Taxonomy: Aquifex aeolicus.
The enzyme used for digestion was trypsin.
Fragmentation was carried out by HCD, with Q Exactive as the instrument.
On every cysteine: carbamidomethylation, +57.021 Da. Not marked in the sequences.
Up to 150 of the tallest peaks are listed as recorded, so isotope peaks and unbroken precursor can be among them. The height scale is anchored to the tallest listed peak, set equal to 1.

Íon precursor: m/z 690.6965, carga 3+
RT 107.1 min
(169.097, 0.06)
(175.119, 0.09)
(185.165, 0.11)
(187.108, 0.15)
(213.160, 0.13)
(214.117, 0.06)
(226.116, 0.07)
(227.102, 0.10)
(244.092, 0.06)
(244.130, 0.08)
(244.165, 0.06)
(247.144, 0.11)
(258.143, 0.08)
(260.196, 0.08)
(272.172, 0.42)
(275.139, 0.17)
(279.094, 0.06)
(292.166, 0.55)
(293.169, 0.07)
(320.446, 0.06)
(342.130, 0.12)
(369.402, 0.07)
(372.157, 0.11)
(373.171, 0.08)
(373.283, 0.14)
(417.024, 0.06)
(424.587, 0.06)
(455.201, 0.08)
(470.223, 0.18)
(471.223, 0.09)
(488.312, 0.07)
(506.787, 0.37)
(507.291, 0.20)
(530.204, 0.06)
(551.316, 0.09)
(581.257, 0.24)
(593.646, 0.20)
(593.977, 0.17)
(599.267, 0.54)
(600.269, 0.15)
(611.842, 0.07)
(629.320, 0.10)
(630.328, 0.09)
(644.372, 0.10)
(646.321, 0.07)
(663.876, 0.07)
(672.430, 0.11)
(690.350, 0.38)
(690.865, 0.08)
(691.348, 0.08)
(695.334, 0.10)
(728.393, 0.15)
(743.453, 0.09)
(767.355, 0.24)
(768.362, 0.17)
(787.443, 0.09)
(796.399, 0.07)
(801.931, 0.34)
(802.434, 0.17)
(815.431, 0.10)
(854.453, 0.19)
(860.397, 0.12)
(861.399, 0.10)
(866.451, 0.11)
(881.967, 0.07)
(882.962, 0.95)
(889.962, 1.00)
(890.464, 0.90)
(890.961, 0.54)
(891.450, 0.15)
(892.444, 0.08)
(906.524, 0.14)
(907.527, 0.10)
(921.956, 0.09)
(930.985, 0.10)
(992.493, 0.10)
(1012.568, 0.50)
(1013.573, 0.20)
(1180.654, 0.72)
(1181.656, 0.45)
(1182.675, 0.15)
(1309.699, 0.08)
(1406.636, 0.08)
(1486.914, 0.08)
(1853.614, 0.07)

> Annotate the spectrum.
889.96 y16²⁺, 890.46 y16²⁺+i, 1180.65 y11, 292.17 b2, 599.27 int(PEDKE), 890.96 y16²⁺+2i, 1012.57 y9, 1181.66 y11+i, 506.79 y9²⁺, 593.65 y16³⁺, 507.29 y9²⁺+i, 1013.57 y9+i, 470.22 int(KPED), 275.14 b2-NH3, 593.98 y16³⁺+i, 600.27 int(PEDKE)+i, 373.28 y3, 342.13 int(PED), 672.43 y6, 471.22 int(KPED)+i, 1309.70 y12, 373.17 int(EDK), 260.20 y2, 488.31 y4, 293.17 b2+i

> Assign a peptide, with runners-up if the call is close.
YKPEDKEPAPQDLADLLK
Reliability: high